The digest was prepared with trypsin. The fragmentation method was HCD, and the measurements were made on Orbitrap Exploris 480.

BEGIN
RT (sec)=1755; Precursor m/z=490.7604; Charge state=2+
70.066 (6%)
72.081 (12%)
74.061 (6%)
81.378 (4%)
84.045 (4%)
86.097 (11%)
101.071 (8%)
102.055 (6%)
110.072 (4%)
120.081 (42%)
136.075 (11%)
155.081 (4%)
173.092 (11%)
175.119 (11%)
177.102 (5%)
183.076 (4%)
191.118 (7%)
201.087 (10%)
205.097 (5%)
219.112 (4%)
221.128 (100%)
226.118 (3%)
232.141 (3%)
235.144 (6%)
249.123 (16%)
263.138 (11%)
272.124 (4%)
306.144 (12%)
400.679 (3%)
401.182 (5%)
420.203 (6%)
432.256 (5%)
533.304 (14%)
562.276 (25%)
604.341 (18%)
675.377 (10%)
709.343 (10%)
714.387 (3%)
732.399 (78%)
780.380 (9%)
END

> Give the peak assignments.
74.061: a1+
86.097: immonium L/I
120.081: immonium F
155.081: int AT-H2O
173.092: int AT
175.119: y1+
177.102: int FG-CO
205.097: int FG
221.128: a2+
232.141: y2+
249.123: b2+
306.144: b3+
432.256: y4+
533.304: y5+
604.341: y6+
675.377: y7+
714.387: y8-H2O+
732.399: y8+

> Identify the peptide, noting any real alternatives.
TFGAATSIGR [confident, 99%]
Further peaks fit a co-eluting peptide: EAAFAAMNR/2 at m/z 490.73, with b2+ 201.087, b3+ 272.124, y3+ 420.203, y5+ 562.276, y6+ 709.343, y7+ 780.380